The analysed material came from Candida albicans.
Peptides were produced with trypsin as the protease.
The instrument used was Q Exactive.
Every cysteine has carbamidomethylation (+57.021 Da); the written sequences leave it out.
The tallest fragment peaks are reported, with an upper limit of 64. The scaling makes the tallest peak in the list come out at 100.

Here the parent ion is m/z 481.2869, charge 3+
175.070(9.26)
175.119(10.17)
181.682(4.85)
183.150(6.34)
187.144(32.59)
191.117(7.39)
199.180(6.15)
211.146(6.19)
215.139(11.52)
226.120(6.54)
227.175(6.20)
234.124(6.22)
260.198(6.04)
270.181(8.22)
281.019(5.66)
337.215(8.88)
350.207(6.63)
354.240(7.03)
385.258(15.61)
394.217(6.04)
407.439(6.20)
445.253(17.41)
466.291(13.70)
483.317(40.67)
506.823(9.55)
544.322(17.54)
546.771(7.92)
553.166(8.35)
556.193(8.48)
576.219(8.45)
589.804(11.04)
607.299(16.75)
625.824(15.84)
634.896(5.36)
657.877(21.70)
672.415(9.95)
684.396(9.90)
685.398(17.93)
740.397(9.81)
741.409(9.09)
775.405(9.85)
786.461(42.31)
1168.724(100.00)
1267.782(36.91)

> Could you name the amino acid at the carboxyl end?
Arginine (R).

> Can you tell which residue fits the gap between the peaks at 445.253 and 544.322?
Taking the difference yields 99.069, in agreement with valine (V), residue mass 99.068.

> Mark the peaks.
175.119 → y1
445.253 → y4
544.322 → y5
672.415 → y6
786.461 → y7
506.823 → y9^2
1168.724 → y11
1267.782 → y12
175.070 → b2
199.180 → internal II-CO
227.175 → internal II
270.181 → internal GVI

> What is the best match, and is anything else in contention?
SSVGVIINKVVGNR - 99%